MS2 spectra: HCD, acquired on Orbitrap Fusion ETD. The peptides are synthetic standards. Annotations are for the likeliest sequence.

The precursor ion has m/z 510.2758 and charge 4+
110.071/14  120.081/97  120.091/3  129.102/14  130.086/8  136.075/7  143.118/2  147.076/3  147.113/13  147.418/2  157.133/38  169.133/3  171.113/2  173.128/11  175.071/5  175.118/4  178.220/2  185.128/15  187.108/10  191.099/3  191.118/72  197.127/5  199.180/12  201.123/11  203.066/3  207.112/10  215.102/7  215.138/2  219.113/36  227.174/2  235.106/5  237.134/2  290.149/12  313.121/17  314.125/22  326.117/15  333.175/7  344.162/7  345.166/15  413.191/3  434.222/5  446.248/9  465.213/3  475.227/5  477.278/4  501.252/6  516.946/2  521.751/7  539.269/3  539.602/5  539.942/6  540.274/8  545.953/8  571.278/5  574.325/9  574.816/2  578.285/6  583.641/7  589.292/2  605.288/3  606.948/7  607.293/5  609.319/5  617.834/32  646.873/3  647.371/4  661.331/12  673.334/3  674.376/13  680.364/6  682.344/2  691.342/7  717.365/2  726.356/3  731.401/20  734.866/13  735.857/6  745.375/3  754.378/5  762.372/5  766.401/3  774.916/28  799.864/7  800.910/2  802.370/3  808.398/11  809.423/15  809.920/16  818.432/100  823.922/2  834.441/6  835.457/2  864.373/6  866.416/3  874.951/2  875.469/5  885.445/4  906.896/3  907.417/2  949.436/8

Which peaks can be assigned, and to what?
110.071: imm H, 120.081: imm F, 129.102: y1-H2O, 130.086: y1-NH3, 147.076: SS-CO internal, 147.113: y1, 157.133: AI-CO internal, 173.128: IS-CO internal, 175.071: SS internal, 185.128: AI internal, 191.099: y5+++, 191.118: a2, 201.123: IS internal, 219.113: b2, 290.149: b3, 333.175: y3, 434.222: y4, 477.278: y8++, 516.946: y14+++, 545.953: y15+++, 571.278: y5, 574.325: y10++, 583.641: y16+++, 609.319: y11-NH3++, 617.834: y11++, 673.334: b7-H2O, 674.376: y12++, 691.342: b7, 731.401: y13++, 766.401: y14-NH3++, 774.916: y14++, 809.423: y15-H2O++, 809.920: y15-NH3++, 818.432: y15++

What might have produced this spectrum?
AFAISSNLSGHLRIHTGEK
Chance of being right: 99%

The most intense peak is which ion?
m/z 818.432 is assigned as y15++, that is, the last 15 residues (SSNLSGHLRIHTGEK), charge 2+.

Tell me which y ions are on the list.
y1, y3, y4, y5, y8, y10, y11, y12, y13, y14, y15 and y16.

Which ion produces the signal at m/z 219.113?
The peak at m/z 219.113 is b2: the first 2 residues (AF), charge 1+.

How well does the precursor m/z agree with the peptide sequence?
The theoretical m/z is 510.2762, which gives an error of -0.7 ppm.